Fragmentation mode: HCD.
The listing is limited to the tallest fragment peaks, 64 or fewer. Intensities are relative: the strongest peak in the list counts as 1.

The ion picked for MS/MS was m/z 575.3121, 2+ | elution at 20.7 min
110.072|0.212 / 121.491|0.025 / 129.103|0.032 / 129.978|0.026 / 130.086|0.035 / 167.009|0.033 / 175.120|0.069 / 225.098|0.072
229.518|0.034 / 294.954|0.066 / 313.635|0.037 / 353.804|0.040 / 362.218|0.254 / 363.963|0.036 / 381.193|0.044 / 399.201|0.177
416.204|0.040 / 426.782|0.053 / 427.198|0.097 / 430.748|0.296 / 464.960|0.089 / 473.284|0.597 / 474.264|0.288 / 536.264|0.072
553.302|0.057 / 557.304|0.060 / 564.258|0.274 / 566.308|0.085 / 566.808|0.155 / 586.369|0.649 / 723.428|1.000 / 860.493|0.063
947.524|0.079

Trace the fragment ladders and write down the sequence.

From precursor m/z 575.3121 and charge 2+, the neutral mass comes to 1148.610 Da.

With water plus a proton (19.018) as the starting point, the y ladder from the C-terminus reads:
y1 175.120: +156.102 = R
y? 473.284: +298.164 = residues left unassigned
y? 586.369: +113.085 = L/I
y? 723.428: +137.059 = H
y? 860.493: +137.065 = H
y? 947.524: +87.031 = S
Delta (MH+ - last y): 202.09 = a mass that would fit A + M, or T + T

b series, N-terminal end first, starting from the mass of a proton (1.007):
b? 427.198: +426.191 = residues left unassigned
b? 564.258: +137.060 = H

From these steps alone: [202.09 Da]SHHL[298.164 Da]R. L is written for L/I.

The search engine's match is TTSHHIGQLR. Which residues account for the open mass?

Gap 202.09 -> TT (202.095)
Gap 298.164 -> GQL (298.164)
The peptide's calculated mass is 1148.605 Da.

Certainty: 99%
Labelled peaks:
y1+: 175.120
y4+: 473.284
y5+: 586.369
y6+: 723.428
y6++: 362.218
y7+: 860.493
y7++: 430.748
y8+: 947.524
y8++: 474.264
b4+: 427.198
b5+: 564.258
a4+: 399.201
prec-H2O++: 566.308
int. SH: 225.098
immonium H: 110.072